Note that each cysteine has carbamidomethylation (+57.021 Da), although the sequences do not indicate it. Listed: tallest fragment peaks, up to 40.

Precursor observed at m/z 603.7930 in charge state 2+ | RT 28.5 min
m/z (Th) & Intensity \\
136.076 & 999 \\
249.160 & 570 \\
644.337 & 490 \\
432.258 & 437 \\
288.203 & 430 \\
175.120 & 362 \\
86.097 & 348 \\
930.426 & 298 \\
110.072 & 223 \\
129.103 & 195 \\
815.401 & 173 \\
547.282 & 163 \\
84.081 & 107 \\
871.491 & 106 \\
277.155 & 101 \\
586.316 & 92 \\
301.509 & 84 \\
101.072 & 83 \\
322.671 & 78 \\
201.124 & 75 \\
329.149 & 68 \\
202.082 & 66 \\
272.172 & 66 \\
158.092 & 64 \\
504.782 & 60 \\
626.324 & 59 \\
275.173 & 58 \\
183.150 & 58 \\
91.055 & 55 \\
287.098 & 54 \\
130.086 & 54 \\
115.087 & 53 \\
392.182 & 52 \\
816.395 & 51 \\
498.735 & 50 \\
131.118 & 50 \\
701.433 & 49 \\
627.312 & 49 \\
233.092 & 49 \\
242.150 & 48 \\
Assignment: YLDGNPN[+0.9840]GSLR [near certain]
Chemical formula: C51H79N15O19; Theoretical neutral mass: 1205.5677 Da; Precursor mass error: +3.1 ppm; Share of listed intensity explained: 74%; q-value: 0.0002; Protein: Phosphoribosylformylglycinamidine synthase subunit PurQ (purQ, A0ABY6I7X8); Position in protein: 168-178; Observed mass: 1205.571 Da
What each peak is:
86.097,imm. L/I
136.076,imm. Y
158.092,y1-NH3
175.120,y1
201.124,internal SL
249.160,a2
277.155,b2
287.098,internal DGN
288.203,y2
322.671,y6++
392.182,b3
432.258,y4
547.282,y5
626.324,y6-H2O
627.312,y6-NH3
644.337,y6
815.401,y8
930.426,y9

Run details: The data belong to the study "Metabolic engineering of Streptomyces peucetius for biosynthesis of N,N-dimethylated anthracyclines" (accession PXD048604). Sample from Streptomyces peucetius subsp. caesius. Protease used: trypsin. Mass spectrometer: Q Exactive HF. Fragmentation method: HCD.